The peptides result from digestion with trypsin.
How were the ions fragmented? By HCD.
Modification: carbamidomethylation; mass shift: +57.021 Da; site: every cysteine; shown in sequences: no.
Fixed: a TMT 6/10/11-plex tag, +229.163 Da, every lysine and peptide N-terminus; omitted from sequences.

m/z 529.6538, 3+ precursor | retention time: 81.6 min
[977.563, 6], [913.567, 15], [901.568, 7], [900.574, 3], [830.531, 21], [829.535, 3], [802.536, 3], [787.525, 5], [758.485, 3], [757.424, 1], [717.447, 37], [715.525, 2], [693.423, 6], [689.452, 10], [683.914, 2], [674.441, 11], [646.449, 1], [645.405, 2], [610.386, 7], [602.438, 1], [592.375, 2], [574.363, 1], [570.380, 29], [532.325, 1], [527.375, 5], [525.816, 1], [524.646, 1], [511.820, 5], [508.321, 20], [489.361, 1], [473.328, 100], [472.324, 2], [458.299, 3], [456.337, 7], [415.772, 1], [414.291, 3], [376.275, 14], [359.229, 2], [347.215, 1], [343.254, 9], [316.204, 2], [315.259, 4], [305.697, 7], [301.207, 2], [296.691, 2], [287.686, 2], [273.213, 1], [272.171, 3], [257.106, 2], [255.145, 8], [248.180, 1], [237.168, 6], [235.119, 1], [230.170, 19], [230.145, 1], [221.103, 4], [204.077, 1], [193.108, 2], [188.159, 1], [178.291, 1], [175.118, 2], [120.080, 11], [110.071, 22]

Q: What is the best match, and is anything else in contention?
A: ILNFLM[+15.9949]HPK
Probability correct: 99%
Not ruled out: none found

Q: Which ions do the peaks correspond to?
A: y1+ at 376.28; y2+ at 473.33; y2++ at 237.17; y3+ at 610.39; y3++ at 305.70; y4+ at 757.42; b1+ at 343.25; b2+ at 456.34; b3+ at 570.38; b4+ at 717.45; b5+ at 830.53; b6+ at 977.56; y3-H2O+ at 592.38; y4-CH4SO+ at 693.42; b6-CH4SO+ at 913.57; a1+ at 315.26; a4+ at 689.45; a5+ at 802.54; parent-CH4SO+++ at 508.32; int(HP) at 235.12; Imm-H at 110.07; Imm-F at 120.08; whole tag at 230.17

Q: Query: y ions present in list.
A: y1, y2, y3 and y4.

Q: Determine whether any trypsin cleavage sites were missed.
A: None present.

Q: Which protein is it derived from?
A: Protein DEK (DEK, P35659, Homo sapiens), residues 179 to 187 (other genes whose proteins hold it: 1).